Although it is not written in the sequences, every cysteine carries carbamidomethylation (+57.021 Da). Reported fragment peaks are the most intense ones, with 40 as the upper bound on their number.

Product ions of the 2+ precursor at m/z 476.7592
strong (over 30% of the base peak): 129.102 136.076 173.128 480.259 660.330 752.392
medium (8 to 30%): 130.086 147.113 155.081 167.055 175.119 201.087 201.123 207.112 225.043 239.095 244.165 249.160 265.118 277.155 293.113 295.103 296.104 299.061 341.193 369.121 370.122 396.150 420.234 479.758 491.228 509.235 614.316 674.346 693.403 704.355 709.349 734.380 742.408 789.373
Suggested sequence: SIEEHLPK, 90%
Modified residues: none
Monoisotopic mass: 951.5025 Da
Precursor mass error: +1.4 ppm
Explained intensity: 38%
Bond coverage: 3 of 7
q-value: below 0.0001
From protein: Protein dispatched homolog 1 (DISP1, Q96F81)
Species: Homo sapiens
Observed mass: 951.504 Da
Order taken from the database: S1-I2, E3-L6
Fragment matches:
y1-18	129.102
y1-17	130.086
y1	147.113
a2	173.128
b2	201.123
y2	244.165
EEH internal	396.150
IEEH internal	509.235
b6	709.349
y6-18	734.380
y6	752.392

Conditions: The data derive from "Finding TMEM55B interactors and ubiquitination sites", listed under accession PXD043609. Sampled organism(s): Homo sapiens. Recorded for this sample: strain: U2OS; material: cells; genotype: overexpression of TMEM55B-GFP; extract: GFP immunoprecipitation, gel bands. Digest: trypsin. Note that the data were acquired on Orbitrap Fusion Lumos with HCD fragmentation.